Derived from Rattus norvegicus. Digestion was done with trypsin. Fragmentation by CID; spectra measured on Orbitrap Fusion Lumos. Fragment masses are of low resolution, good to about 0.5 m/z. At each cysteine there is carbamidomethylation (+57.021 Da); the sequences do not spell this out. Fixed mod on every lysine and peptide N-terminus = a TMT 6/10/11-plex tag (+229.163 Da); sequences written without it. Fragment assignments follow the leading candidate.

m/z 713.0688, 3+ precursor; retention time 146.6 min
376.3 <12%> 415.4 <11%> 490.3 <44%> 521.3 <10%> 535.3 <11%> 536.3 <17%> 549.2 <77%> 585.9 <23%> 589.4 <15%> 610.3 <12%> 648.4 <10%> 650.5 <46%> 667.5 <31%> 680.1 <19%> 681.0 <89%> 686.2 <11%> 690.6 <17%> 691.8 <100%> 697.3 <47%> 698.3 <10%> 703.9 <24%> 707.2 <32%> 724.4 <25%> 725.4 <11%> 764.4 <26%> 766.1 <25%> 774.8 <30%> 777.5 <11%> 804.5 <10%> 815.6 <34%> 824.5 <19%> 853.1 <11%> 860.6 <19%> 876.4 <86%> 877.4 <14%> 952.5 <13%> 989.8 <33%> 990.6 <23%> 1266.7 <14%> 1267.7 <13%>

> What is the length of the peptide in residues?
14 residues in total.

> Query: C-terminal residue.
Lysine [K].

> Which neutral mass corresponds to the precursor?
M = (m/z − 1.00728) × 3 = 2136.185 Da.

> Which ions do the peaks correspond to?
376.3 = y1, 610.3 = y3, 876.4 = y13^2, 415.4 = b5^2, 536.3 = b7^2, 650.5 = b9^2, 764.4 = b11^2, 589.4 = y8-H2O^2

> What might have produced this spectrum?
RTLQTLEIDLDSM(+15.99)K [good, 95%]

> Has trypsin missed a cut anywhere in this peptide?
1; cleavage was missed after R1.

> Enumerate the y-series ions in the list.
y1, y3 and y13.

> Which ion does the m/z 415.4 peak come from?
m/z 415.4 corresponds to b5^2, i.e. the first 5 residues (RTLQT), charge 2+.

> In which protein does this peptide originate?
Keratin, type I cytoskeletal 18 (Krt18, Q5BJY9), residues 294 to 307.